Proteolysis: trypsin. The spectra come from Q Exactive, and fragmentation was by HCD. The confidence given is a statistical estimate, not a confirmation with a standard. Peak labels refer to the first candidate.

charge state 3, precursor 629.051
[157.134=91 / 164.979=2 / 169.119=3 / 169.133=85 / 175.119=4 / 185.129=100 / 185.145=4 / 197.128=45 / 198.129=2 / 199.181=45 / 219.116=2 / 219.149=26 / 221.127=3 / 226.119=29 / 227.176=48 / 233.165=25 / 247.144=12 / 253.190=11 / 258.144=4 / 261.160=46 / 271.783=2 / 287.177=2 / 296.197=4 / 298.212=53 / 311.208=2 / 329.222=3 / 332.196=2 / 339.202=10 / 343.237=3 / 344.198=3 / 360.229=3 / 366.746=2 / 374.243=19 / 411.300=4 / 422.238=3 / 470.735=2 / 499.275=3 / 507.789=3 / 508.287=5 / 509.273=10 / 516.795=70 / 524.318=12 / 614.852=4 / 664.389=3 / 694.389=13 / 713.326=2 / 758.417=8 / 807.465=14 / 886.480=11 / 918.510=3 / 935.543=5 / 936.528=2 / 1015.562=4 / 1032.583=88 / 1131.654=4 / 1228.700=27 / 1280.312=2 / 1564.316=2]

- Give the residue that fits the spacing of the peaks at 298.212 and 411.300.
  Gap of 113.088 observed, consistent with residue mass 113.084 for leucine or isoleucine (L/I).

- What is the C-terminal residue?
  K = lysine.

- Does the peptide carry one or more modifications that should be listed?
  Yes, the peptide carries carbamidomethylation on K12.

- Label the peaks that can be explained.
  m/z 422.238: y3 +FQK
m/z 509.273: y4 +S
m/z 694.389: y5 +K(+57.02)
m/z 807.465: y6 +L
m/z 935.543: y7 +Q
m/z 1032.583: y8 +P
m/z 516.795: y8++
m/z 1131.654: y9 +V
m/z 1228.700: y10 +P
m/z 614.852: y10++
m/z 664.389: y11++ +V
m/z 185.129: b2 +AI
m/z 298.212: b3 +I
m/z 411.300: b4 +I
m/z 258.144: y2-NH3
m/z 918.510: y7-NH3
m/z 1015.562: y8-NH3
m/z 507.789: y8-H2O++
m/z 508.287: y8-NH3++
m/z 157.134: a2
m/z 169.133: internal-VP-CO
m/z 197.128: internal-VP
m/z 199.181: internal-II-CO
m/z 219.149: internal-FV-CO
m/z 226.119: internal-PQ
m/z 227.176: internal-II
m/z 233.165: internal-IF-CO
m/z 247.144: internal-FV
m/z 261.160: internal-IF
m/z 296.197: internal-VPV
m/z 339.202: internal-PQL
m/z 344.198: internal-FVP
m/z 360.229: internal-IFV
m/z 374.243: internal-IIF
m/z 524.318: internal-PQLK(+57.02)
m/z 758.417: internal-PQLK(+57.02)SF

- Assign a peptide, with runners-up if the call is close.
  AIIIFVPVPQLK(+57.02)SFQK (strong, 90%)

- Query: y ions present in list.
  y3, y4, y5, y6, y7, y8, y9, y10 and y11.

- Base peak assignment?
  m/z 185.129 = b2; the first 2 residues (AI), charge 1+.